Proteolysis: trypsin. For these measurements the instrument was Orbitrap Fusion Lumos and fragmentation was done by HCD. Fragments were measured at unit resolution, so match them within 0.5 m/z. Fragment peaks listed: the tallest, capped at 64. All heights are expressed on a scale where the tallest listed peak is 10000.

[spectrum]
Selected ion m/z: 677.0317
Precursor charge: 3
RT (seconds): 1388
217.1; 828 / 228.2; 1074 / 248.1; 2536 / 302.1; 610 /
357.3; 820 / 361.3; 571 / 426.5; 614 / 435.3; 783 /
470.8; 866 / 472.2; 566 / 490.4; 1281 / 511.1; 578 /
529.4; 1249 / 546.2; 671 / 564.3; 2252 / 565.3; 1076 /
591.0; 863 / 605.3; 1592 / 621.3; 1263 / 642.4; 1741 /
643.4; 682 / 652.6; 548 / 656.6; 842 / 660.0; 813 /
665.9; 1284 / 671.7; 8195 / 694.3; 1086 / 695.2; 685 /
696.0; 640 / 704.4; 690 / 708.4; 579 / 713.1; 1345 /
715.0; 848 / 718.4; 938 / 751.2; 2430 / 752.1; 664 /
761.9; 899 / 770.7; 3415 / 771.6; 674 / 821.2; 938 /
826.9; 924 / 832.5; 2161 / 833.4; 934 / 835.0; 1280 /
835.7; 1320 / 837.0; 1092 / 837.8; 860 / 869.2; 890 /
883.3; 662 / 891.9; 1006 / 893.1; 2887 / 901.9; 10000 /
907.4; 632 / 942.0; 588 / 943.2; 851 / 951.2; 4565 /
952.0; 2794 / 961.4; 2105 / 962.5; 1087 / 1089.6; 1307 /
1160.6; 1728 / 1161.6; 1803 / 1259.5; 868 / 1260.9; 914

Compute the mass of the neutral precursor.
Computed: 2028.073 Da. Method: (m/z − 1.00728) × 3.

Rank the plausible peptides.
1. KVEGDLKVAQENIDEITK (almost certain)

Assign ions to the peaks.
{"y2+": 248.1, "y3+": 361.3, "y4+": 490.4, "y5+": 605.3, "y6+": 718.4, "y7+": 832.5, "y8+": 961.4, "y9+": 1089.6, "y10+": 1160.6, "y11+": 1259.5, "y12++": 694.3, "y13++": 751.2, "y15++": 837.0, "y16++": 901.9, "y17++": 951.2, "b2+": 228.2, "b3+": 357.3, "b5+": 529.4, "b6+": 642.4, "b8++": 435.3, "b9++": 470.8, "b12++": 656.6, "b13++": 713.1, "b15++": 835.0, "b16++": 891.9, "b14++ or b7+": 770.7, "b6+ isotope": 643.4, "y7+ isotope": 833.4, "y8+ isotope": 962.5}

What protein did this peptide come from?
Myosin-3 (myo-3, P12844), residues 1067 to 1084.

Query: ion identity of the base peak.
The peak at m/z 901.9 is the ion y16++, which here means the last 16 residues (EGDLKVAQENIDEITK), charge 2+.

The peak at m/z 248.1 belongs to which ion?
Ion y2+ is the peak at m/z 248.1: the last 2 residues (TK), charge 1+.

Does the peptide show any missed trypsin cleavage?
The chain stayed uncut after K1 and K7, which makes 2.